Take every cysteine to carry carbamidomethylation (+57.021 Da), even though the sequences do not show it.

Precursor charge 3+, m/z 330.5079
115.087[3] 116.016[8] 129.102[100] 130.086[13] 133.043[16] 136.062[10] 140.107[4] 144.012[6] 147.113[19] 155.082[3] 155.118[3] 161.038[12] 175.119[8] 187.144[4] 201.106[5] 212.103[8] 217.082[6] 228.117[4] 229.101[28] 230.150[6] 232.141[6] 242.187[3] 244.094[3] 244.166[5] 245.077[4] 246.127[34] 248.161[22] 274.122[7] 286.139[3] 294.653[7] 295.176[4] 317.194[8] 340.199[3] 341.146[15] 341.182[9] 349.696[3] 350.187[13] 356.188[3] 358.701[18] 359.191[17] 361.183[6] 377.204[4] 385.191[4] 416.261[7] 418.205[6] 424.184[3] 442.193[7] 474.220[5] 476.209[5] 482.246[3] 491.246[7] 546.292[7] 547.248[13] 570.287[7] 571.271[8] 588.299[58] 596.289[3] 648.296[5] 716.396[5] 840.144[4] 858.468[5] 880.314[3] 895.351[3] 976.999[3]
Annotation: [(147.113, "y1"), (248.161, "y2"), (377.204, "y3"), (491.246, "y4"), (246.127, "y4^2"), (588.299, "y5"), (294.653, "y5^2"), (716.396, "y6"), (358.701, "y6^2"), (274.122, "b2"), (129.102, "y1-H2O"), (130.086, "y1-NH3"), (230.150, "y2-H2O"), (359.191, "y3-H2O"), (474.220, "y4-NH3"), (570.287, "y5-H2O"), (571.271, "y5-NH3"), (286.139, "y5-NH3^2"), (349.696, "y6-H2O^2"), (350.187, "y6-NH3^2"), (385.191, "b3-NH3"), (482.246, "b4-NH3"), (596.289, "b5-NH3"), (133.043, "a1"), (212.103, "int(PN)"), (242.187, "int(IK)"), (244.094, "int(NE)"), (340.199, "int(KPN)"), (341.146, "int(PNE)"), (442.193, "int(PNET)")]
Call: CIKPNETK (confidence 99%)
Modified residues: only the fixed ones; Intensity explained: 66%; Order taken from the database: C1-I2

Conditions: Organism(s): Homo sapiens. Conditions of this sample: clinical group: histologically normal; time: adult; material: CD8+ T cells; extract: SDS-PAGE gel protein fractionation; method: gel fractionation, LTQ Orbitrap Elite; fraction: 07. enzyme=trypsin. Fragmentation: HCD.